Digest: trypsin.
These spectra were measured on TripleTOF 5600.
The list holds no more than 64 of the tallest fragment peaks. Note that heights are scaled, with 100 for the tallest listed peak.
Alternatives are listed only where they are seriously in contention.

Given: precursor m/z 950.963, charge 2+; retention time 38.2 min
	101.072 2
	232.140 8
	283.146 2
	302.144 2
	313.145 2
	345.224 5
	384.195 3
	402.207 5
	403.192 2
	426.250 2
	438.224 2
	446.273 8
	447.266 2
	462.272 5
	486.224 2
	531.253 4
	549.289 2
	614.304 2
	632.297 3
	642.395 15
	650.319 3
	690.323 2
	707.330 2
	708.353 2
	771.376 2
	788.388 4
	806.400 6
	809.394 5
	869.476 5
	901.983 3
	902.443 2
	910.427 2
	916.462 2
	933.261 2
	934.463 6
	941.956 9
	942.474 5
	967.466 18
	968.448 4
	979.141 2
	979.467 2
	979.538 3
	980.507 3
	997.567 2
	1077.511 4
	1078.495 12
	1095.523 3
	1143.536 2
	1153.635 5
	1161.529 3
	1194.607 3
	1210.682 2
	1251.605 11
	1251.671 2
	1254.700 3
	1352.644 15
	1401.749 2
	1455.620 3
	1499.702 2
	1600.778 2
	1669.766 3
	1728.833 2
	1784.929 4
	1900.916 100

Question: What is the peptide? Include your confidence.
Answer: ATQTFTGVQGTS[Phospho]PVTLGR
Conf.: 98%

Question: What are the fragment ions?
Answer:
ion	m/z
immonium Q	101.072
y2	232.140
y3	345.224
b4-H2O	384.195
y4	446.273
b5-H2O	531.253
b6-H2O	632.297
y6	642.395
b6	650.319
b7-NH3	690.323
b7	707.330
b8-H2O	788.388
b8	806.400
y7	809.394
y9-H3PO4	869.476
precursor-H3PO4 2+	901.983
y8	910.427
b9-H2O	916.462
b9	934.463
precursor-H2O 2+	941.956
y9	967.466
y10-H2O	1077.511
y10-NH3	1078.495
y10	1095.523
y12-H3PO4	1153.635
y11	1194.607
y12	1251.605
y13-H3PO4	1254.700
y13	1352.644
y14-H3PO4	1401.749
y14	1499.702
y15	1600.778
b16	1669.766
y16	1728.833
precursor	1900.916

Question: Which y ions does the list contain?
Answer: y2, y3, y4, y6, y7, y8, y9, y10, y11, y12, y13, y14, y15 and y16.

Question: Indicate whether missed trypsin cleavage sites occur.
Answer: Missed cleavages: none.